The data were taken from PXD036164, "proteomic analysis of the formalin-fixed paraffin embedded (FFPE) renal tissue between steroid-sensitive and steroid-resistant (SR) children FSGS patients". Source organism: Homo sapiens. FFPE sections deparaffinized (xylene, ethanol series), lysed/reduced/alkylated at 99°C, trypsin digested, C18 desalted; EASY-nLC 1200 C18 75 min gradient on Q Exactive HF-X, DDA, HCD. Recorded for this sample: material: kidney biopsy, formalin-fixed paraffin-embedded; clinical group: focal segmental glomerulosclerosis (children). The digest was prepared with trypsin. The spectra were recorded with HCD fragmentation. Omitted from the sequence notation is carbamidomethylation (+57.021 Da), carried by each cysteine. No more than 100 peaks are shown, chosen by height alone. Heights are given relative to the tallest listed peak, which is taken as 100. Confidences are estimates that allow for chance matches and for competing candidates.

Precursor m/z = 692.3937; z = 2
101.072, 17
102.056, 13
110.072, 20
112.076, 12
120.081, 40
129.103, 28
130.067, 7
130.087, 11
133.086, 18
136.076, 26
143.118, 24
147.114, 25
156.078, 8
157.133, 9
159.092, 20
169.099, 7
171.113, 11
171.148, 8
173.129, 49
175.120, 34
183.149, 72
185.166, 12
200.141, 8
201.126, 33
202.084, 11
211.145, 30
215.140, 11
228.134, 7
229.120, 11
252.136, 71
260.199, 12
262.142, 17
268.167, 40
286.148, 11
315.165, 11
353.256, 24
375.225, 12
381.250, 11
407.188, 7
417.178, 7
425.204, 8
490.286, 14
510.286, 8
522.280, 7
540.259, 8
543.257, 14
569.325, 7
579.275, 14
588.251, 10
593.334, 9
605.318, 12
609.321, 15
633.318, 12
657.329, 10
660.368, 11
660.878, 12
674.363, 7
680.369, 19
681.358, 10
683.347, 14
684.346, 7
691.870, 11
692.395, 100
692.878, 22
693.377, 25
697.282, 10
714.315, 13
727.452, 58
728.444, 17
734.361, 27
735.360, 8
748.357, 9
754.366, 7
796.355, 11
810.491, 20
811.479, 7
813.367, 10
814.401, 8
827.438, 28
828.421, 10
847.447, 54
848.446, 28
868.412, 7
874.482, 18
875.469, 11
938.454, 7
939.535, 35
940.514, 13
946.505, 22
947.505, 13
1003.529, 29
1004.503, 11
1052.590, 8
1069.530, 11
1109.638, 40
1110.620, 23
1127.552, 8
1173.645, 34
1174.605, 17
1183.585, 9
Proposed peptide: PLGIEM[+15.9949]PLQTLR
Match confidence: 99%
Chemical formula: C61H106N16O18S; Matched intensity: 33%; Cleavages seen: 6 of 11; Protein match: Peroxisomal sarcosine oxidase (PIPOX, Q9P0Z9); Protein's organism: Homo sapiens; Neutral mass: 1382.773 Da; Residues whose order the peaks leave open: P1-L2, P7-L11
Marked peaks: 692.395 = prec++, 183.149 = a2, 727.452 = y6, 268.167 = b3, 1109.638 = y10-CH4SO, 939.535 = y8-CH4SO, 1173.645 = y10, 175.120 = y1, 211.145 = b2, 1003.529 = y8, 353.256 = a4, 810.491 = y7-CH4SO, 874.482 = y7, 101.072 = immonium Q, 102.056 = immonium E, 381.250 = b4, 657.329 = b6, 593.334 = b6-CH4SO, 510.286 = b5